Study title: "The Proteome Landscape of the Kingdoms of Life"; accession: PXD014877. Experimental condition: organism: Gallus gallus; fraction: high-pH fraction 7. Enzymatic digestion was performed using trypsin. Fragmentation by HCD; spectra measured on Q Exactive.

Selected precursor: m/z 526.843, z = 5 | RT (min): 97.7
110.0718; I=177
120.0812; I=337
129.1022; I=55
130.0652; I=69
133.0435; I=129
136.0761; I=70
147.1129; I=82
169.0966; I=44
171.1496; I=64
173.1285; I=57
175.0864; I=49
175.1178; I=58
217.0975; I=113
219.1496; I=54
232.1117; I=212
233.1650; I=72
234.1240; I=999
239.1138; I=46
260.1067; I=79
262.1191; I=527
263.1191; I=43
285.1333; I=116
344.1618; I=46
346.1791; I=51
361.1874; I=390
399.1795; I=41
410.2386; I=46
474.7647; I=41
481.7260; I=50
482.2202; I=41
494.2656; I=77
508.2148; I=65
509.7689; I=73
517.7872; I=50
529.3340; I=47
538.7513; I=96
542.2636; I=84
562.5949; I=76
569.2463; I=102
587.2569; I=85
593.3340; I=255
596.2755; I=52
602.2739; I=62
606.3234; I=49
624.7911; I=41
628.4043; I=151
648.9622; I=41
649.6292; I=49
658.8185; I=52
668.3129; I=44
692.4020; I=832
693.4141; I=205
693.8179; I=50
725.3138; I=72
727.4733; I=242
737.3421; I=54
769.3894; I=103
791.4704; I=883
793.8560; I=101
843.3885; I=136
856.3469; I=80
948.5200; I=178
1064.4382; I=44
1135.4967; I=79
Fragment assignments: y1 (175.1178), y4 (596.2755), y5 (725.3138), y6 (856.3469), y8 (1064.4382), y9 (1135.4967), y10 2+ (624.7911), y13 2+ (793.8560), y14 2+ (843.3885), y14 3+ (562.5949), y16 3+ (648.9622), b2 (285.1333), b3 (399.1795), b5 (587.2569), b4-H2O (482.2202), b5-H2O (569.2463), b6-H2O (668.3129), imm. H (110.0718), imm. F (120.0812), imm. C(cam) (133.0435), imm. Y (136.0761)
Peptide call: FHNTSVC[+57.0215]VVNSHLAAHMEEYER (very strong, 99%)
Mods: carbamidomethylation on C7 | Elemental formula: C112H168N34O36S2 | Matched intensity: 22% | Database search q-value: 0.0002 | From protein: phosphoinositide 5-phosphatase (INPP5B, A0A8V0YD39)
Another precursor seems to contribute: NFVVVM[+15.9949]VTK (2+, m/z 526.79): y1 (147.1129), b2 (262.1191), b3 (361.1874), y4 (494.2656), y5 (593.3340), y6 (692.4020), y7 (791.4704)